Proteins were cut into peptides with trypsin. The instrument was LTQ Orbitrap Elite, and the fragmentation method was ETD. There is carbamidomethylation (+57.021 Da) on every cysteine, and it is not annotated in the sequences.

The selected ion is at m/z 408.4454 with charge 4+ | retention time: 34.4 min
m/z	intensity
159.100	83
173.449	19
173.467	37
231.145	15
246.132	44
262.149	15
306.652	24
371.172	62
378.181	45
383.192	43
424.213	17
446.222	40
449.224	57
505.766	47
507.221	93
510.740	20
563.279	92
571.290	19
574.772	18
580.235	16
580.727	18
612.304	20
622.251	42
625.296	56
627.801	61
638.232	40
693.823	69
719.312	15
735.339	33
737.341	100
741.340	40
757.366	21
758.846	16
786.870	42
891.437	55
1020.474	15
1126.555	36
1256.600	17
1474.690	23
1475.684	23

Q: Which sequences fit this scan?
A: VNM(+15.99)EDLREQTHSR
Est. probability: 99%
Next best: -

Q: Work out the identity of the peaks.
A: 262.149 (y(2)); 159.100 (z(1)); 246.132 (z(2)); 383.192 (z(3)); 612.304 (z(5)); 306.652 (z(5)++); 741.340 (z(6)); 371.172 (z(6)++); 449.224 (z(7)++); 505.766 (z(8)++); 563.279 (z(9)++); 627.801 (z(10)++); 231.145 (c(2)); 378.181 (c(3)); 507.221 (c(4)); 622.251 (c(5)); 735.339 (c(6)); 891.437 (c(7)); 446.222 (c(7)++); 1020.474 (c(8)); 510.740 (c(8)++); 574.772 (c(9)++); 625.296 (c(10)++); 693.823 (c(11)++); 737.341 (c(12)++); 1126.555 (z(9)+H)

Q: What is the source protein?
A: Septin-8 (Septin8, Q8CHH9), residues 283 to 295.